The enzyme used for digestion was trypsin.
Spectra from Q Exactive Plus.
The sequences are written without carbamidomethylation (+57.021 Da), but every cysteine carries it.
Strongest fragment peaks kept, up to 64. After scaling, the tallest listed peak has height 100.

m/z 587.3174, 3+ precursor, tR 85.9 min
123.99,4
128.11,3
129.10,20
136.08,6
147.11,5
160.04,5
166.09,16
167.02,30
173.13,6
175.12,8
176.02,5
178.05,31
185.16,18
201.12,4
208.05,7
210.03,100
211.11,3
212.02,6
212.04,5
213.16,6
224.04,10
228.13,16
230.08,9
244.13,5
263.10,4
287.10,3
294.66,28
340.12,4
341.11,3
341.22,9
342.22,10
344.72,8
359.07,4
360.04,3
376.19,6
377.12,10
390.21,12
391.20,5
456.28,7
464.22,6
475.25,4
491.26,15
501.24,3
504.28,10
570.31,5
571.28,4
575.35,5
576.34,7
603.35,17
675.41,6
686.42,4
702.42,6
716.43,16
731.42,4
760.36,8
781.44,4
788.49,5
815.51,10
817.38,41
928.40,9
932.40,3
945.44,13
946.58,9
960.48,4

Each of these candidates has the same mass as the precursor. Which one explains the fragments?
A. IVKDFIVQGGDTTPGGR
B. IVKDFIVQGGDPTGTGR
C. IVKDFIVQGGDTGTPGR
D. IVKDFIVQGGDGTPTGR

B - IVKDFIVQGGDPTGTGR.

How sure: secure
Fragment matches: 175.12 y1 | 185.16 a2 | 213.16 b2 | 230.08 int. GGD | 294.66 y6 2+ | 341.22 int. IVQ | 376.19 int. DFI | 390.21 y4 | 456.28 b4 | 464.22 y10-H2O 2+ | 475.25 int. DFIV | 491.26 y5 | 504.28 int. KDFI | 571.28 y6-NH3 | 575.35 a5 | 603.35 b5 | 716.43 b6 | 760.36 y8 | 815.51 b7 | 817.38 y9 | 945.44 y10